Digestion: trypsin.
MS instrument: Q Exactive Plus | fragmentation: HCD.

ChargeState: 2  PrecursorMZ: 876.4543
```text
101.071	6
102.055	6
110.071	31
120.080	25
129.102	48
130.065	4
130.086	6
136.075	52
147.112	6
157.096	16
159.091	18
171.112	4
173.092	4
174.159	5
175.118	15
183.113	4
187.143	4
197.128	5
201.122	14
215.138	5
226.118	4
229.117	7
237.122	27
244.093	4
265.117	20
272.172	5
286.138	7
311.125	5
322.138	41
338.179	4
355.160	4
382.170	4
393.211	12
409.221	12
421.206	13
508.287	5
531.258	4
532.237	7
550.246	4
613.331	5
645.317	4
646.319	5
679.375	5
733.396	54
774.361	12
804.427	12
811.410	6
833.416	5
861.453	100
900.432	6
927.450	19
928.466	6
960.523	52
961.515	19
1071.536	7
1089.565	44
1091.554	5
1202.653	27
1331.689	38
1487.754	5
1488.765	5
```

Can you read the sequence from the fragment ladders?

From precursor m/z 876.4543 and charge 2+, the neutral mass comes to 1750.894 Da.

y series, read from the C-terminus, starting from water plus a proton (19.018):
y1 175.118: +156.100 = R
y2 338.179: +163.061 = Y
y3 409.221: +71.042 = A
y4 508.287: +99.066 = V
y6 733.396: +225.109 = a gap consistent with P + Q
y7 804.427: +71.031 = A
y8 861.453: +57.026 = G
y9 960.523: +99.070 = V
y10 1089.565: +129.042 = E
y11 1202.653: +113.088 = L/I
y12 1331.689: +129.036 = E
From the final y ion to the full peptide (MH+): 420.21 = a gap, not read here

b-ion series, N-terminus onward, starting at 1.007 (a proton):
b2 265.117: +264.110 = a gap consistent with T + Y
b3 322.138: +57.021 = G
b4 421.206: +99.068 = V
b5 550.246: +129.040 = E

Reading, N- to C-terminus: (264.110 Da)GVELEVGA(225.109 Da)VAYR (unresolved stretches are given as masses). L = Leu or Ile.

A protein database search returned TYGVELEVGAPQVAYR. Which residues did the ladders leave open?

The gap of 264.110 is TY, calculated 264.111.
The gap of 225.109 is PQ, calculated 225.111.
Whole peptide: calculated 1750.889 Da, measured 1750.894.

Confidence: near certain, 99%
Identified fragments: 101.071: imm(Q), 102.055: imm(E), 129.102: int. GV-CO, 136.075: imm(Y), 157.096: int. GV, 171.112: int. VA, 175.118: y1, 201.122: int. VE-CO, 226.118: int. PQ, 229.117: int. VE, 237.122: a2, 265.117: b2, 286.138: int. GVE, 322.138: b3, 338.179: y2, 393.211: a4, 409.221: y3, 421.206: b4, 508.287: y4, 532.237: b5-H2O, 550.246: b5, 645.317: b6-H2O, 733.396: y6, 774.361: b7-H2O, 804.427: y7, 861.453: y8, 960.523: y9, 1089.565: y10, 1202.653: y11, 1331.689: y12